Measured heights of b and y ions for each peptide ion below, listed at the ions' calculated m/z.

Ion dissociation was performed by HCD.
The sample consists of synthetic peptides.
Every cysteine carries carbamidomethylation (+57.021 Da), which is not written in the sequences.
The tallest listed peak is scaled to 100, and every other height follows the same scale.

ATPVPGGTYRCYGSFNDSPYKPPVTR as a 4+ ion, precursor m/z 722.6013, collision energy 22
840.397 <100%> "y22 3+"; 905.771 <31%> "y24 3+"; 173.092 <10%> "b2"; 369.213 <6%> "b4"
522.795 <4%> "y9 2+"; 873.420 <2%> "y23 3+"; 808.046 <2%> "y21 3+"; 523.287 <2%> "b6"
270.145 <2%> "b3"; 569.341 <2%> "y5"; 479.279 <1%> "y8 2+"; 1260.092 <1%> "y22 2+"
789.039 <1%> "y20 3+"; 957.552 <1%> "y8"; 782.891 <1%> "y14 2+"; 175.119 <1%> "y1"
637.330 <1%> "y11 2+"; 662.311 <1%> "b12 2+"; 466.266 <1%> "b5"

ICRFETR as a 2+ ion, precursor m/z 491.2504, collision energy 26
276.167 <100%> "y2"; 706.334 <86%> "b5"; 175.119 <14%> "y1"; 807.382 <10%> "b6"
552.278 <9%> "y4"; 274.122 <5%> "b2"; 430.223 <4%> "b3"; 434.708 <4%> "y6 2+"
354.693 <4%> "y5 2+"; 405.209 <1%> "y3"; 577.292 <1%> "b4"

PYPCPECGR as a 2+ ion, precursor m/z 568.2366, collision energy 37
875.350 <100%> "y7"; 618.266 <100%> "y5"; 778.297 <25%> "y6"; 392.171 <14%> "y3"
438.179 <13%> "y7 2+"; 261.123 <11%> "b2"; 389.652 <11%> "y6 2+"; 175.119 <9%> "y1"
309.637 <7%> "y5 2+"; 1038.413 <6%> "y8"; 521.214 <3%> "y4"; 232.140 <1%> "y2"
519.710 <1%> "y8 2+"

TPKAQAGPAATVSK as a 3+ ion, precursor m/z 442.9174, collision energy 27
337.198 <100%> "y7 2+"; 673.388 <80%> "y7"; 654.357 <56%> "b7"; 576.335 <54%> "y6"
505.298 <44%> "y5"; 613.349 <21%> "y13 2+"; 730.409 <20%> "y8"; 327.682 <19%> "b7 2+"
434.261 <17%> "y4"; 526.298 <16%> "b5"; 234.145 <16%> "y2"; 299.171 <15%> "b6 2+"
597.336 <14%> "b6"; 365.708 <13%> "y8 2+"; 333.213 <9%> "y3"; 376.208 <8%> "b8 2+"
147.113 <7%> "y1"; 564.822 <7%> "y12 2+"; 801.446 <5%> "y9"; 411.727 <5%> "b9 2+"
263.653 <4%> "b5 2+"; 199.108 <4%> "b2"; 398.240 <3%> "b4"; 1000.542 <2%> "y11"
822.447 <2%> "b9"; 447.246 <1%> "b10 2+"; 327.203 <1%> "b3"; 893.484 <1%> "b10"

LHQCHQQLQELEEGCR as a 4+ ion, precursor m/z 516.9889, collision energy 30
651.804 <100%> "b10 2+"; 650.256 <85%> "y5"; 587.283 <79%> "b9 2+"; 521.214 <77%> "y4"
392.171 <55%> "y3"; 466.711 <51%> "b7 2+"; 523.253 <48%> "b8 2+"; 175.119 <20%> "y1"
251.150 <20%> "b2"; 708.346 <10%> "b11 2+"; 763.340 <9%> "y6"; 1045.500 <9%> "b8"
932.416 <6%> "b7"; 402.682 <5%> "b6 2+"; 804.357 <3%> "b6"; 335.150 <2%> "y2"
676.298 <2%> "b5"; 892.383 <2%> "y7"; 391.858 <2%> "b9 3+"; 379.209 <2%> "b3"

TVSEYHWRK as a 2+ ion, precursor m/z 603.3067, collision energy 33
1005.490 <100%> "y7"; 503.249 <42%> "y7 2+"; 789.415 <31%> "y5"; 201.123 <26%> "b2"
626.352 <21%> "y4"; 918.458 <16%> "y6"; 489.293 <14%> "y3"; 147.113 <14%> "y1"
552.783 <11%> "y8 2+"; 395.211 <10%> "y5 2+"; 303.214 <7%> "y2"; 288.155 <6%> "b3"

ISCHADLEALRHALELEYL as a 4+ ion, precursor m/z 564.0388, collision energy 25
653.663 <100%> "b17 3+"; 132.102 <41%> "y1"; 572.954 <38%> "b15 3+"; 979.991 <36%> "b17 2+"
610.649 <31%> "b16 3+"; 858.928 <28%> "b15 2+"; 295.165 <23%> "y2"; 708.018 <16%> "b18 3+"
915.470 <10%> "b16 2+"; 794.407 <8%> "b14 2+"; 737.865 <6%> "b13 2+"; 702.346 <5%> "b12 2+"
529.940 <3%> "b14 3+"; 492.246 <2%> "b13 3+"; 684.277 <2%> "b6"; 201.123 <2%> "b2"
633.817 <1%> "b11 2+"; 714.021 <1%> "y18 3+"; 926.404 <1%> "b8"; 498.213 <1%> "b4"
569.250 <1%> "b5"; 499.224 <1%> "b9 2+"; 797.361 <1%> "b7"; 537.292 <1%> "y4"
1266.626 <1%> "b11"; 1110.525 <1%> "b10"

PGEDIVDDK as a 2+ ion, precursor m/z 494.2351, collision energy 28
262.140 <100%> "y2"; 890.410 <96%> "y8"; 726.330 <58%> "b7"; 147.113 <53%> "y1"
399.151 <35%> "b4"; 476.235 <29%> "y4"; 155.081 <28%> "b2"; 833.389 <27%> "y7"
284.124 <22%> "b3"; 377.167 <21%> "y3"; 512.235 <20%> "b5"; 589.319 <19%> "y5"
704.346 <17%> "y6"; 611.304 <15%> "b6"; 841.357 <9%> "b8"

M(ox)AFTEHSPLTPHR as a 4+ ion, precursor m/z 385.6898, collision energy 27
409.231 <100%> "y3"; 205.119 <34%> "y3 2+"; 510.278 <24%> "y4"; 312.178 <20%> "y2"
175.119 <20%> "y1"; 623.362 <9%> "y5"; 720.415 <8%> "y6"; 392.204 <7%> "y10 3+"
360.711 <5%> "y6 2+"; 219.080 <4%> "b2"; 807.447 <4%> "y7"; 404.227 <4%> "y7 2+"
587.802 <4%> "y10 2+"; 410.668 <4%> "b7 2+"; 472.757 <3%> "y8 2+"; 240.810 <3%> "y6 3+"
255.643 <2%> "y4 2+"; 156.593 <1%> "y2 2+"; 315.507 <1%> "y8 3+"

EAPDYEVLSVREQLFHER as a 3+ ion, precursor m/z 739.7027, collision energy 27
1009.010 <100%> "y16 2+"; 821.439 <78%> "y13 2+"; 756.918 <72%> "y12 2+"; 707.383 <72%> "y11 2+"
902.971 <66%> "y14 2+"; 960.484 <53%> "y15 2+"; 650.841 <43%> "y10 2+"; 557.791 <9%> "y8 2+"
201.087 <9%> "b2"; 607.325 <9%> "y9 2+"; 175.119 <7%> "y1"; 588.289 <2%> "y4"
701.373 <1%> "y5"; 829.432 <1%> "y6"; 304.162 <1%> "y2"

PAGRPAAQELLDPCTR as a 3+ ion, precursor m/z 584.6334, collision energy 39
533.250 <100%> "y4"; 878.448 <18%> "b9"; 375.206 <10%> "b8 2+"; 749.405 <10%> "b8"
439.728 <10%> "b9 2+"; 621.347 <10%> "b7"; 761.361 <8%> "y6"; 648.277 <6%> "y5"
175.119 <6%> "y1"; 382.220 <5%> "b4"; 267.129 <5%> "y4 2+"; 169.097 <4%> "b2"
436.197 <4%> "y3"; 991.532 <3%> "b10"; 874.445 <3%> "y7"; 276.167 <3%> "y2"
550.310 <2%> "b6"; 827.920 <2%> "y15 2+"; 1003.488 <2%> "y8"; 311.177 <2%> "b7 2+"
792.402 <1%> "y14 2+"; 275.658 <1%> "b6 2+"; 610.325 <1%> "b12 2+"; 1370.673 <1%> "y12"
226.119 <1%> "b3"; 1219.643 <1%> "b12"

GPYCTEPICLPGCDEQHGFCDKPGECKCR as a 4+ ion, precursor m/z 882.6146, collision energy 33
1168.967 <100%> "y19 2+"; 906.392 <71%> "y7"; 779.647 <38%> "y19 3+"; 155.081 <36%> "b2"
1034.487 <36%> "y8"; 708.266 <27%> "b6"; 453.700 <27%> "y7 2+"; 318.145 <24%> "b3"
918.403 <20%> "b8"; 1305.524 <17%> "y21 2+"; 757.321 <16%> "y12 2+"; 1120.440 <16%> "y18 2+"
175.119 <15%> "y1"; 517.747 <12%> "y8 2+"; 825.850 <12%> "y13 2+"; 478.175 <12%> "b4"
908.380 <12%> "y22 3+"; 1078.433 <11%> "b9"; 1225.509 <11%> "y20 2+"; 623.275 <11%> "y4"
1513.635 <11%> "y12"; 809.339 <11%> "y6"; 1011.914 <9%> "y16 2+"; 954.401 <9%> "y15 2+"
817.342 <9%> "y20 3+"; 940.731 <8%> "y23 3+"; 752.318 <6%> "y5"; 805.319 <5%> "b7"
1091.930 <5%> "y17 2+"; 1410.593 <4%> "y23 2+"; 463.245 <4%> "y3"; 1149.514 <4%> "y9"
1456.613 <3%> "y11"; 1650.693 <3%> "y13"; 728.810 <3%> "y11 2+"; 579.223 <2%> "b5"

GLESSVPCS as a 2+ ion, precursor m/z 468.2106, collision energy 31
363.133 <100%> "y3"; 573.288 <75%> "b6"; 106.050 <38%> "y1"; 266.081 <37%> "y2"
171.113 <25%> "b2"; 474.219 <7%> "b5"; 300.155 <5%> "b3"; 462.202 <5%> "y4"
670.341 <4%> "b7"